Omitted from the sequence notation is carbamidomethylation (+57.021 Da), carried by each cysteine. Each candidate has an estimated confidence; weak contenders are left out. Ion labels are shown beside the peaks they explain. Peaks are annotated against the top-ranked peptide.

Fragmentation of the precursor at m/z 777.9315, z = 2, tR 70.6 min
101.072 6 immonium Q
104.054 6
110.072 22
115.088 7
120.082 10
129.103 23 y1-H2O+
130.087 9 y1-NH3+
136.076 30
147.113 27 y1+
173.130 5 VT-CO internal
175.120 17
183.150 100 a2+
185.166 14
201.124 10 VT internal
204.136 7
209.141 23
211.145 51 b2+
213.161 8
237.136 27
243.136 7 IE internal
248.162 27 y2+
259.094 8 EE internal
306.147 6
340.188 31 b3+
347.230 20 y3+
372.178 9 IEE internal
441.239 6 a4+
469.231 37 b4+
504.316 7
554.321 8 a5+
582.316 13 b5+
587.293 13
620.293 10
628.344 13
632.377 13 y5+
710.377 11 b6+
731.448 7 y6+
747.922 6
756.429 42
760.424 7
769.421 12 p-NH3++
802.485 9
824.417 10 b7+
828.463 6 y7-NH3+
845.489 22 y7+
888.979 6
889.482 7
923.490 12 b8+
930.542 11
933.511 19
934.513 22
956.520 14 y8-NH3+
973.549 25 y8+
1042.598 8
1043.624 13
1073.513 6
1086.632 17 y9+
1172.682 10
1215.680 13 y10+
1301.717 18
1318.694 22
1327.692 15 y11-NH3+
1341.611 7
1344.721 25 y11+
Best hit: PIEELQNVQ[+0.9840]RVTK (prob. 75%); or PIEELQNVQR[+0.9840]VTK (prob. 20%)
Too few site-determining ions to place the modification firmly.
From protein: Normal mucosa of esophagus-specific gene 1 protein (NMES1, Q9C002)
Protein positions: 71-83
Measured neutral mass: 1553.848 Da

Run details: The sample comes from Homo sapiens. Recorded for this sample: material: saliva; clinical group: healthy. Proteolytic enzyme: trypsin. Fragmentation | HCD.